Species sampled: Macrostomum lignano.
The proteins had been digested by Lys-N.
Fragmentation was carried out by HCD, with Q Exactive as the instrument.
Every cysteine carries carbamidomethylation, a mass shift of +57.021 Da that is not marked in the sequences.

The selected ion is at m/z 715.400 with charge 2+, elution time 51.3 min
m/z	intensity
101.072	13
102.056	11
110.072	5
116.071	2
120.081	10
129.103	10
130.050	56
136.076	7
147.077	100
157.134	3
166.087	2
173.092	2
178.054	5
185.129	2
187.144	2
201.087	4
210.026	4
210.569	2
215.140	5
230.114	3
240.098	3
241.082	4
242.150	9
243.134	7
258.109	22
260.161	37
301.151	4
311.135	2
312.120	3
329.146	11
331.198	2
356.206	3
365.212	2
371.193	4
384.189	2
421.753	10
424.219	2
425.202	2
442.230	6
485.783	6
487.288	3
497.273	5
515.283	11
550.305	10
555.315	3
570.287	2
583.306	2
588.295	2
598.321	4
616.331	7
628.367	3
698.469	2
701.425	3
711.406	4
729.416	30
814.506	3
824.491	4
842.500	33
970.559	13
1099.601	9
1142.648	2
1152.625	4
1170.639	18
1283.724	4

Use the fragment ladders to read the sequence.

Precursor neutral mass is 1428.785 Da (m/z 715.400, charge state 2+).

We read the y series from the C-terminus, starting from water plus a proton (19.018):
y1 147.077: +128.059 = Q
y2 260.161: +113.084 = L/I
y3 331.198: +71.037 = A
y5 588.295: +257.097 = a gap that fits A + W, or C(+57.02) + P, or E + Q (order open)
From: last y ion; to: whole peptide (MH+); difference: 841.50 = an open gap

b ladder as read from the N-terminus, with a proton (1.007) as the base:
b(n) 301.151: +300.144 = an open gap
b(n) 515.283: +214.132 = a gap that fits L/I + T (order open)
b(n) 616.331: +101.048 = T
b(n) 729.416: +113.085 = L/I
b(n) 842.500: +113.084 = L/I
b(n) 970.559: +128.059 = Q
b(n) 1099.601: +129.042 = E
b(n) 1170.639: +71.038 = A
b(n) 1283.724: +113.085 = L/I
Difference between MH+ less water and the last b ion: 128.06 = Q

Combined: {300.144}{214.132}TLLQEALQ. These steps give only the mass of each gap. I and L are not distinguished.

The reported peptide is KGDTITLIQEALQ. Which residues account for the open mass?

The gap of 300.144 is KGD, calculated 300.143.
The gap of 214.132 is TI, calculated 214.132.
Peptide mass: 1428.782 Da (calculated).

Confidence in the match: very strong, 99%
Annotation: 147.077: y1, 130.050: y1-17, 260.161: y2, 842.500: b8, 729.416: b7, 258.109: internal QE, 1170.639: b11, 101.072: imm. Q, 970.559: b9, 102.056: imm. E, 515.283: b5, 329.146: internal QEA, 421.753: b8(2+), 550.305: b10(2+), 242.150: y2-18, 1099.601: b10, 616.331: b6, 243.134: y2-17, 442.230: y4-18, 485.783: b9(2+), 215.140: internal TI, 497.273: b5-18, 371.193: internal IQE, 711.406: b7-18, 1283.724: b12, 201.087: internal EA, 824.491: b8-18, 598.321: b6-18, 1152.625: b11-18, 301.151: b3, 356.206: b7-18(2+), 240.098: internal QE-18, 814.506: a8, 701.425: a7, 157.134: internal AL-28, 487.288: a5, 230.114: internal QE-28, 331.198: y3, 185.129: internal AL, 570.287: y5-18, 311.135: internal QEA-18, 365.212: b7(2+), 187.144: internal TI-28, 384.189: b4-18, 588.295: y5, 1142.648: a11, 173.092: internal EA-28